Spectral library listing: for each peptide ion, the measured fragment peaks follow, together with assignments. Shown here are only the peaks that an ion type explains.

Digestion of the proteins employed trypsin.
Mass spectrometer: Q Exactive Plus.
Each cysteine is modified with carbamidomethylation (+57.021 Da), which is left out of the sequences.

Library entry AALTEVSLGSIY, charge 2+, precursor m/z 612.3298
mz 86.097 relInt 100 label Imm-L/I
mz 115.086 relInt 14 label a2
mz 136.075 relInt 35 label Imm-Y
mz 143.081 relInt 12 label b2
mz 173.128 relInt 12 label int. SL-CO
mz 182.081 relInt 46 label y1
mz 197.127 relInt 3 label int. LT-H2O
mz 201.122 relInt 9 label int. SL
mz 215.138 relInt 4 label int. LT
mz 231.096 relInt 3 label int. TE
mz 240.133 relInt 11 label int. SLG-H2O
mz 256.164 relInt 5 label b3
mz 258.144 relInt 4 label int. SLG
mz 295.164 relInt 12 label y2
mz 330.164 relInt 8 label int. TEV
mz 339.201 relInt 4 label b4-H2O
mz 357.213 relInt 6 label b4
mz 468.242 relInt 10 label b5-H2O
mz 486.253 relInt 8 label b5
mz 557.326 relInt 3 label a6
mz 567.306 relInt 8 label b6-H2O
mz 585.321 relInt 3 label b6
mz 654.343 relInt 4 label b7-H2O
mz 672.358 relInt 3 label b7
mz 767.425 relInt 4 label b8-H2O
Match confidence: 0.99

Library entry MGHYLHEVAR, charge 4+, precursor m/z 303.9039
mz 84.045 relInt 17 label Imm-E-H2O
mz 86.097 relInt 13 label Imm-L/I
mz 102.055 relInt 20 label Imm-E
mz 104.053 relInt 27 label Imm-M
mz 110.071 relInt 100 label Imm-H
mz 112.087 relInt 3 label Imm-R-NH3
mz 136.076 relInt 33 label Imm-Y
mz 158.092 relInt 9 label y1-NH3
mz 167.092 relInt 16 label int. GH-CO
mz 175.119 relInt 33 label y1
mz 195.087 relInt 23 label int. GH
mz 229.129 relInt 12 label y2-NH3
mz 246.156 relInt 57 label y2
mz 251.151 relInt 3 label int. LH
mz 267.108 relInt 2 label int. HE
mz 306.166 relInt 13 label y5++
mz 345.224 relInt 30 label y3
mz 358.150 relInt 14 label int. GHY
mz 362.707 relInt 4 label y6++
mz 414.213 relInt 4 label int. HYL
mz 456.254 relInt 8 label y4-H2O
mz 471.232 relInt 4 label int. GHYL
mz 474.266 relInt 44 label y4
mz 611.326 relInt 16 label y5
Match confidence: 0.99

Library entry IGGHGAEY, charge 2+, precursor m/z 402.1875
mz 86.097 relInt 100 label Imm-L/I
mz 102.055 relInt 2 label Imm-E
mz 110.071 relInt 9 label Imm-H
mz 136.076 relInt 27 label Imm-Y
mz 182.081 relInt 34 label y1
mz 195.087 relInt 7 label int. GH
mz 252.108 relInt 12 label int. GGH
mz 293.112 relInt 6 label y2-H2O
mz 309.129 relInt 8 label int. GGHG
mz 337.197 relInt 2 label a4
mz 365.192 relInt 2 label b4
mz 422.214 relInt 2 label b5
mz 465.253 relInt 2 label a6
mz 493.250 relInt 8 label b6
mz 576.232 relInt 3 label y5
mz 594.301 relInt 2 label a7
mz 604.280 relInt 2 label b7-H2O
mz 622.290 relInt 7 label b7
mz 672.270 relInt 6 label y7-H2O
mz 690.281 relInt 6 label y7
Match confidence: 0.99